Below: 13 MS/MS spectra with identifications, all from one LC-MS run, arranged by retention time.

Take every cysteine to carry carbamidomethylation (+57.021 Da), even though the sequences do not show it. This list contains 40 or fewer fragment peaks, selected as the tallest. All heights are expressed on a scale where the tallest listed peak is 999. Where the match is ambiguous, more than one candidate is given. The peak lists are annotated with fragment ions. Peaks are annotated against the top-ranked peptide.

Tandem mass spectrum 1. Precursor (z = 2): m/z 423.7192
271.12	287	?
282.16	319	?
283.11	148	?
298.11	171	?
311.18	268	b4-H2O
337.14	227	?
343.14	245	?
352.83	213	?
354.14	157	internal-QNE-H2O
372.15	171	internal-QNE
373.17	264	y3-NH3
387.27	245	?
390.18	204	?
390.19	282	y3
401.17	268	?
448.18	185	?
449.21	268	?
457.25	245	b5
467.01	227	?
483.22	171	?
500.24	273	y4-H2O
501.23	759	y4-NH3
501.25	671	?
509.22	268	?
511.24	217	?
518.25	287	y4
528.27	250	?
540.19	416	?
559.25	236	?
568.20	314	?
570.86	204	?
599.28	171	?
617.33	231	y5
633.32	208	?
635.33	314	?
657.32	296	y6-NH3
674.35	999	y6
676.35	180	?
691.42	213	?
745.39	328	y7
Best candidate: TAGVQNEK (firm, 99%)
Chemical formula: C34H59N11O14 | Calculated monoisotopic mass: 845.4243 Da | Error: -0.5 ppm | Bonds covered: 5 of 7 | Protein: ORF6N domain protein (CCNA_03466, A0A0H3CDC7) | Position in protein: 194-201

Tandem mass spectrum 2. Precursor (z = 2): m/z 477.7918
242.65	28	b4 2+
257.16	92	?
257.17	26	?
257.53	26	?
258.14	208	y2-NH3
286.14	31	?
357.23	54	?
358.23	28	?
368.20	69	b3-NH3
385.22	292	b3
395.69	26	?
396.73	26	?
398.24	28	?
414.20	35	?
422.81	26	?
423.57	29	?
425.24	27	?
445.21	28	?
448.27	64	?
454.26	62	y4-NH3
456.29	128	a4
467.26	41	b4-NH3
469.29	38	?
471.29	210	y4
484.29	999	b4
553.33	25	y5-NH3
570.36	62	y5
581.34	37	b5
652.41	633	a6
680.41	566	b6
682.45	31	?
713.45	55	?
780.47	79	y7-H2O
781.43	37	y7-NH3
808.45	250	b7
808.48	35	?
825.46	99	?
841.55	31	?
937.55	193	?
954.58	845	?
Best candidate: RVEVPVQK (firm, 99%)
Chemical formula: C42H75N13O12 | Calculated monoisotopic mass: 953.5658 Da | Error: +3.4 ppm | Bonds covered: 5 of 7 | Protein: Articulin (CCNA_00711, A0A0H3C5D9) | Position in protein: 155-162

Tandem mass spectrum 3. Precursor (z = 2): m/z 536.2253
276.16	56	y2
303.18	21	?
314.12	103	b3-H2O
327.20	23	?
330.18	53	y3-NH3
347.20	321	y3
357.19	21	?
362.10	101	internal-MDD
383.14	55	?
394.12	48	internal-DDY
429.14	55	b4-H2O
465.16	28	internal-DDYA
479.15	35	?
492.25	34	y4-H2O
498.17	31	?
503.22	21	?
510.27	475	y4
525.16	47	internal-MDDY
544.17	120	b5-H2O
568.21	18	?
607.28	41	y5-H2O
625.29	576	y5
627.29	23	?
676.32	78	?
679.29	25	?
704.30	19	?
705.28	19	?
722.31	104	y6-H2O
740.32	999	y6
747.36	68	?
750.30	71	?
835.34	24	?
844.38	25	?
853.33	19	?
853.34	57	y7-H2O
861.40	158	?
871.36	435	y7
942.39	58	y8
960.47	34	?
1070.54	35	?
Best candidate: EAMDDYATR (firm, 99%)
Chemical formula: C43H66N12O18S | Calculated monoisotopic mass: 1070.4339 Da | Error: +2.0 ppm | Bonds covered: 7 of 8 | Protein: Acetyl-CoA acetyltransferase (CCNA_00938, A0A0H3C4Z7) | Position in protein: 177-185

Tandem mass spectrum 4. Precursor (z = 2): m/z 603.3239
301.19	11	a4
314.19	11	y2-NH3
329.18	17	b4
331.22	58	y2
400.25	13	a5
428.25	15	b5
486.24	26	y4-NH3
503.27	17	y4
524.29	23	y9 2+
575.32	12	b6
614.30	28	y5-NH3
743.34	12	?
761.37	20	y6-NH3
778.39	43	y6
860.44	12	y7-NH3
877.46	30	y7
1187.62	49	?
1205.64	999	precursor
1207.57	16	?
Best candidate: ASGLVFQGDRR (firm, 99%)
Chemical formula: C51H84N18O16 | Calculated monoisotopic mass: 1204.6313 Da | Error: +1.6 ppm | Bonds covered: 6 of 10 | Protein: AcrB-family cation/multidrug efflux pump (CCNA_02809, A0A0H3CBK5) | Position in protein: 782-792

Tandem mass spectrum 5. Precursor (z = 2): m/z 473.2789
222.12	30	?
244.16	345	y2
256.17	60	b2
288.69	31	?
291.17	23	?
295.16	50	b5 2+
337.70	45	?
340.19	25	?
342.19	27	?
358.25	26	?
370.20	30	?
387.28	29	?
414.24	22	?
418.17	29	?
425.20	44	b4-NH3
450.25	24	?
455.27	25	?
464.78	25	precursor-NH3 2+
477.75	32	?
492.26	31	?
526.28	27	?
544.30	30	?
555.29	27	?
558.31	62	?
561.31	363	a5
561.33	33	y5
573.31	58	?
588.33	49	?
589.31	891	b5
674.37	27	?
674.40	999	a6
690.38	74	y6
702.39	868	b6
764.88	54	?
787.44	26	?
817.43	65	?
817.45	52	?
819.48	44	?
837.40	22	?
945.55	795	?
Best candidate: VREGFLPK (firm, 98%)
Chemical formula: C44H72N12O11 | Calculated monoisotopic mass: 944.5444 Da | Error: -1.2 ppm | Bonds covered: 4 of 7 | Protein: DUF1232 domain-containing protein (CCNA_00122, A0A0H3C3T9) | Position in protein: 35-42

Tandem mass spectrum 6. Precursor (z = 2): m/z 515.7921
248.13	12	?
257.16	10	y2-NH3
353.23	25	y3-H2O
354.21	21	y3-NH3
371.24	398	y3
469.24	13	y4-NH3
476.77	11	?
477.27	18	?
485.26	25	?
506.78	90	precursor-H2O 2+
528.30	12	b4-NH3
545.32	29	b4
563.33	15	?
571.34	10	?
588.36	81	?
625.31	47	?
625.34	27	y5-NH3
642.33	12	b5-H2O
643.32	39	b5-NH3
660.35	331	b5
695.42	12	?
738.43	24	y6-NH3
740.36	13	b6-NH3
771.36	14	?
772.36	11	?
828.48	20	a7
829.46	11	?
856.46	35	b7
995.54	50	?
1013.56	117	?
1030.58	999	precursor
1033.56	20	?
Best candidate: QFLRDPVR (good, 90%)
Chemical formula: C46H75N15O12 | Calculated monoisotopic mass: 1029.5720 Da | Error: -2.2 ppm | Bonds covered: 3 of 7 | Protein: DEAD-box ATP-dependent RNA helicase RhpA (rhlB, A0A0H3C8I9) | Position in protein: 198-205

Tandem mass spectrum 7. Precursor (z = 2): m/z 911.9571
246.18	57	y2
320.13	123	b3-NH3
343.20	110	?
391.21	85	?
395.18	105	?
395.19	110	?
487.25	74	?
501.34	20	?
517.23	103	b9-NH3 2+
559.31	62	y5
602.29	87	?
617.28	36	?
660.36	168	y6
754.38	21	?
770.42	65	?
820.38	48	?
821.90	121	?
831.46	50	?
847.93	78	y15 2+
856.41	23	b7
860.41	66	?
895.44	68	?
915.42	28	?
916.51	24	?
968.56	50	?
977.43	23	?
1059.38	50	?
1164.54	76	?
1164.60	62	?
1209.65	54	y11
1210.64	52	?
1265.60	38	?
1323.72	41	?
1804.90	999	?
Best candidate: QHAYNLEHGITPESVK (good, 90%)
Chemical formula: C80H123N23O26 | Calculated monoisotopic mass: 1821.9010 Da | Error: -0.7 ppm | Bonds covered: 6 of 15 | Protein: UvrABC system protein B (uvrB, A0A0H3CCA9) | Position in protein: 621-636

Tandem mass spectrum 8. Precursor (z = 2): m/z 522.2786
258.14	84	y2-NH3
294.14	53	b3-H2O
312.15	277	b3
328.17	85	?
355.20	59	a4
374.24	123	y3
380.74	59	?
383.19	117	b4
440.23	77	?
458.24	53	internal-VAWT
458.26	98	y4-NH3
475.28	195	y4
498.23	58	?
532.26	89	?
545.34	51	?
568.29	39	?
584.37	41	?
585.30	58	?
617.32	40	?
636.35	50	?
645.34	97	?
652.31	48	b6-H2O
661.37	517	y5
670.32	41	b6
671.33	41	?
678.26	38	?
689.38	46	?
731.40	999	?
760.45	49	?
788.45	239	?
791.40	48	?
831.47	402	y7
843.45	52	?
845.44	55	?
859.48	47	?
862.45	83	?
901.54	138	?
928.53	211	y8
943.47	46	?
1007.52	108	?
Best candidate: DPVAWTVQK (firm, 99%)
Chemical formula: C48H74N12O14 | Calculated monoisotopic mass: 1042.5447 Da | Error: -2.0 ppm | Bonds covered: 6 of 8 | Protein: YceI/cytochrome b561 periplasmic protein (CCNA_03502, A0A0H3CF39) | Position in protein: 263-271

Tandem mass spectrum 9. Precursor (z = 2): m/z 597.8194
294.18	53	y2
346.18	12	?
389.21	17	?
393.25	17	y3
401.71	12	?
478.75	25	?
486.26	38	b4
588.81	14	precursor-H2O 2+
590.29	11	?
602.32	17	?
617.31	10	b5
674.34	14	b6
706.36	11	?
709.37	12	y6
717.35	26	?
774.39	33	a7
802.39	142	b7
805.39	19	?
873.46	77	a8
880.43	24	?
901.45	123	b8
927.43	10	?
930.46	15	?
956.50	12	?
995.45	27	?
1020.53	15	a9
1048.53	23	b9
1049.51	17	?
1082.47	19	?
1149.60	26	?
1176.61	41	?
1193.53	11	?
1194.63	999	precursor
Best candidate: TRLDMGQVFK (firm, 99%)
Chemical formula: C52H87N15O15S | Calculated monoisotopic mass: 1193.6227 Da | Error: +1.3 ppm | Bonds covered: 6 of 9 | Protein: Aminopeptidase N (CCNA_03680, A0A0H3CCT8) | Position in protein: 310-319

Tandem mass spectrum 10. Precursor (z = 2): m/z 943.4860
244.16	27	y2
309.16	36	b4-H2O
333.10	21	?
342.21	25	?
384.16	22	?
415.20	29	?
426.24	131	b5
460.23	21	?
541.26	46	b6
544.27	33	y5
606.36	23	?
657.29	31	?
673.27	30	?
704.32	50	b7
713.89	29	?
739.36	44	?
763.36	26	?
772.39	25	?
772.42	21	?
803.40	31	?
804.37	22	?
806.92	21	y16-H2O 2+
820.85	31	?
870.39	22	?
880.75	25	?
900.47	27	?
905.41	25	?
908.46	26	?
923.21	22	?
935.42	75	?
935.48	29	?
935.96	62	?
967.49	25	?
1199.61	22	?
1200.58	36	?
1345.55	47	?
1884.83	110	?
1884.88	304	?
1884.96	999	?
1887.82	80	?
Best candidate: APSAVDYGLIQGGLQGDPK (good, 90%)
Chemical formula: C83H132N22O28 | Calculated monoisotopic mass: 1884.9581 Da | Error: -0.4 ppm | Bonds covered: 5 of 18 | Protein: Peptidyl-prolyl cis-trans isomerase (CCNA_01398, A0A0H3C6F6) | Position in protein: 87-105

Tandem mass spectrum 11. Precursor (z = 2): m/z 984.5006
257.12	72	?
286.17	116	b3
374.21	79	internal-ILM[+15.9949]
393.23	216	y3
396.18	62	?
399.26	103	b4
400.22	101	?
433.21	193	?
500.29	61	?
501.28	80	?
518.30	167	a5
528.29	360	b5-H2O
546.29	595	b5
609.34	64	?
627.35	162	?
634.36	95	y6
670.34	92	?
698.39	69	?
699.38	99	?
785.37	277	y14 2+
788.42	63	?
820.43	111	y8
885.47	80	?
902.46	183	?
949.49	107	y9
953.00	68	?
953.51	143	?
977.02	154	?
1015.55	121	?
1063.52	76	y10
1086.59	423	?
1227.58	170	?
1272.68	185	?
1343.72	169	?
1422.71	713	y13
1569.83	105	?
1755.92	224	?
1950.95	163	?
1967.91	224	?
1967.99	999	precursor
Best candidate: TAILM[+15.9949]PVYNEDAAAVFAR (good, 90%)
Chemical formula: C88H138N22O27S | Calculated monoisotopic mass: 1966.9822 Da | Error: +2.2 ppm | Bonds covered: 8 of 17 | Protein: Glucans biosynthesis glucosyltransferase H (opgH, B8GX72) | Position in protein: 145-162

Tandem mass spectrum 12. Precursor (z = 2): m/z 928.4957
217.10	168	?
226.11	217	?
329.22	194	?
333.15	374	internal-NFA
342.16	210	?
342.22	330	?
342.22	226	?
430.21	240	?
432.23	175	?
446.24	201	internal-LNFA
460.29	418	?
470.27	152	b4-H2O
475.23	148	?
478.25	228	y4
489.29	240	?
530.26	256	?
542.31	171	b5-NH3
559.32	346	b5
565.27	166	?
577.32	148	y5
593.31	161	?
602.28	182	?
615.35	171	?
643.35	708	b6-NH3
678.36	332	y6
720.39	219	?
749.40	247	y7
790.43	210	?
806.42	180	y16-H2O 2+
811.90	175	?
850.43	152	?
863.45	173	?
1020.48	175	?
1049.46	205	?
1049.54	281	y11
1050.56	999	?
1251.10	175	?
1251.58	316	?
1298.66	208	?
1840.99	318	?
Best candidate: LLNFATFGATAATVTETK (good, 90%)
Chemical formula: C84H134N20O27 | Calculated monoisotopic mass: 1854.9727 Da | Error: +2.2 ppm | Bonds covered: 6 of 17 | Protein: DUF1800 domain-containing protein (CCNA_02497, A0A0H3CAT6) | Position in protein: 65-82

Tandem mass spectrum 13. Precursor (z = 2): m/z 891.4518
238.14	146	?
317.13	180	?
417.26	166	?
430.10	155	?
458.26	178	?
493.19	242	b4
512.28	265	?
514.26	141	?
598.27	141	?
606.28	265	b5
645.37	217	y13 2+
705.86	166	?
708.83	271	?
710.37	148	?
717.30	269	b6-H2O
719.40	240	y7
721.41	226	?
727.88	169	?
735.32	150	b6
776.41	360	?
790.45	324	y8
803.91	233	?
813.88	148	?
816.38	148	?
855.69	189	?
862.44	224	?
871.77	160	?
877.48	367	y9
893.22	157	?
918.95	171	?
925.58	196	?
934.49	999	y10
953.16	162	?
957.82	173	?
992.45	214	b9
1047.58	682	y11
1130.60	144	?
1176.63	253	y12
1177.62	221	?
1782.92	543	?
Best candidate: TDFEIEIGSAFGPLTGK (good, 90%)
Chemical formula: C81H124N18O27 | Calculated monoisotopic mass: 1780.8883 Da | Error: +0.4 ppm | Bonds covered: 7 of 16 | Protein: Serine-pyruvate aminotransferase (CCNA_02687, A0A0H3CB84) | Position in protein: 362-378

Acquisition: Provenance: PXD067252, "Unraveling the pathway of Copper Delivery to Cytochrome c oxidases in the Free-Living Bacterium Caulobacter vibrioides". Sample origin: Caulobacter vibrioides NA1000. Sample details: strain: NA1000; material: whole cells. Proteins were digested with trypsin. The instrument was timsTOF Pro.